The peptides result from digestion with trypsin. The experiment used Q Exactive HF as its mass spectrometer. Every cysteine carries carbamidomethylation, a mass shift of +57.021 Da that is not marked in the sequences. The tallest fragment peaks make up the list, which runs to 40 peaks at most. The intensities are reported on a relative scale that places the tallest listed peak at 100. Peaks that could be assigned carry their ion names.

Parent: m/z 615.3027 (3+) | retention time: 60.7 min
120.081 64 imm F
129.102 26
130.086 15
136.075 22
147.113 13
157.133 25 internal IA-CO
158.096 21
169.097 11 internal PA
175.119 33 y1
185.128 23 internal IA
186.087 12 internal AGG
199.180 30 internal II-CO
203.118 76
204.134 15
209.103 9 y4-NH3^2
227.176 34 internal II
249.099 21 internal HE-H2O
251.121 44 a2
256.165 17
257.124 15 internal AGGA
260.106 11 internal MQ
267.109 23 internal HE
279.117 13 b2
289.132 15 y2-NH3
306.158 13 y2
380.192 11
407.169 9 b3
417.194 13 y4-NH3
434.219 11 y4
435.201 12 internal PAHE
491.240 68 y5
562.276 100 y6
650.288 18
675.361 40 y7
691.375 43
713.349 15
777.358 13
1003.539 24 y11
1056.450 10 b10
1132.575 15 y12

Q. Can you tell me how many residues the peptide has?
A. Its length is 18 residues.

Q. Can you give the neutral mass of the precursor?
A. 1842.886 Da, where the mass equals 3 times (m/z − 1.00728).

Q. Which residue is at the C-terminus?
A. R (arginine).

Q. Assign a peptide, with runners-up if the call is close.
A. FMQPAHEGTGIIAGGAMR
Probability: 99%

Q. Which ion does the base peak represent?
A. The ion y6 accounts for m/z 562.276: the last 6 residues (AGGAMR), charge 1+.

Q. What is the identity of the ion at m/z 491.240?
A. That peak, m/z 491.240, is y5: the last 5 residues (GGAMR), charge 1+.

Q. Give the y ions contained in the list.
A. y1, y2, y4, y5, y6, y7, y11 and y12.